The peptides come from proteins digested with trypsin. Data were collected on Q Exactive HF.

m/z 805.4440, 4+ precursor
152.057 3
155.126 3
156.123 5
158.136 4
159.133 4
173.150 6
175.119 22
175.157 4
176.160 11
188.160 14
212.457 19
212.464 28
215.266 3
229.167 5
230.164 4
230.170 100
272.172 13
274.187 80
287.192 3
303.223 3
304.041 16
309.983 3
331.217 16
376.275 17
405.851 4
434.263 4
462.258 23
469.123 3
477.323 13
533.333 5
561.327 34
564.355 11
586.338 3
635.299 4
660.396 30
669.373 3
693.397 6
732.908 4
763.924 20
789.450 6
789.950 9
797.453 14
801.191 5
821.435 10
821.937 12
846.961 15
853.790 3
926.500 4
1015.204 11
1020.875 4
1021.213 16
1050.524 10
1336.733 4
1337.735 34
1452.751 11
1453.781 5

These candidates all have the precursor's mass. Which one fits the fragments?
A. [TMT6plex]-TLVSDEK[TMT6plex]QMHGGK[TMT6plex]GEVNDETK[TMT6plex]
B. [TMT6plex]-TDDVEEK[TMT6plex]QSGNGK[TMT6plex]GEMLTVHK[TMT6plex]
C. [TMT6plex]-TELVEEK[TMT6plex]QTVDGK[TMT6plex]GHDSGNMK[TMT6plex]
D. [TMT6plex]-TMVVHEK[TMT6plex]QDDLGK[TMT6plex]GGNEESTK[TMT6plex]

D, namely [TMT6plex]-TMVVHEK[TMT6plex]QDDLGK[TMT6plex]GGNEESTK[TMT6plex]. Number of matched b and y ions: 3 for A, 2 for B, 2 for C and 17 for D.

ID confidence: 0.99
Peaks accounted for: {"y1": 376.275, "y2": 477.323, "y3": 564.355, "y4": 693.397, "y8": 1050.524, "y10++": 732.908, "y11++": 789.450, "y12++": 846.961, "y17+++": 853.790, "b1": 331.217, "b2": 462.258, "b3": 561.327, "b4": 660.396, "b5": 797.453, "b6": 926.500, "b9++": 763.924, "b10++": 821.435, "a1": 303.223, "a2": 434.263, "a3": 533.333, "prec-NH3++++": 801.191, "intact tag": 230.170, "y11++ isotope": 789.950, "b10++ isotope": 821.937}